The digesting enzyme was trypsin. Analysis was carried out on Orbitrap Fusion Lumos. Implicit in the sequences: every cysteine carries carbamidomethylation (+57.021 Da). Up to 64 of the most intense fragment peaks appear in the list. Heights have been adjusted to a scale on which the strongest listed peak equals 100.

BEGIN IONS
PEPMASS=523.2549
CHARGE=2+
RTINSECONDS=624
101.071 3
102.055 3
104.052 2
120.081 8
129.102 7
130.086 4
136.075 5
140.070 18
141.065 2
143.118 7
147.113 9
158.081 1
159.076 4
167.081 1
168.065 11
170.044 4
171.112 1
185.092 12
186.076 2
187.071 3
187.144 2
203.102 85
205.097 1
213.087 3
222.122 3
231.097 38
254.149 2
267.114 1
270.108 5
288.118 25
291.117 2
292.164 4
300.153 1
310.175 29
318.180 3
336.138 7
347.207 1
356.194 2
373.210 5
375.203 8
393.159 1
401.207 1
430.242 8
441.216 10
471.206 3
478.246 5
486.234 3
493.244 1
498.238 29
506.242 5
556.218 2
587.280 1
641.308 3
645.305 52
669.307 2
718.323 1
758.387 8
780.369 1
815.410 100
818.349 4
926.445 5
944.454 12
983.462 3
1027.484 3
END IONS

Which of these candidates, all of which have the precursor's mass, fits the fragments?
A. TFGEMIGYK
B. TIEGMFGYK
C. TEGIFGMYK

C, sequence TEGIFGMYK. b and y ions that find a matching peak: 3 for A, 5 for B and 11 for C.

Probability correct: 99%
What each peak is: y1 at 147.113, y2 at 310.175, y3 at 441.216, y4 at 498.238, y5 at 645.305, y6 at 758.387, y7 at 815.410, y8 at 944.454, b2 at 231.097, b3 at 288.118, b4 at 401.207, y1-H2O at 129.102, y1-NH3 at 130.086, y2-H2O at 292.164, y8-H2O at 926.445, b2-H2O at 213.087, b3-H2O at 270.108, b6-H2O at 587.280, b7-H2O at 718.323, a2 at 203.102, a4 at 373.210, int(GI-CO) at 143.118, int(EG-CO) at 159.076, int(GI) at 171.112, int(EG) at 187.071, int(FG) at 205.097, int(EGI) at 300.153, int(GIF) at 318.180, int(FGM) at 336.138, int(GIFG) at 375.203, imm(E) at 102.055, imm(M) at 104.052, imm(F) at 120.081, imm(Y) at 136.075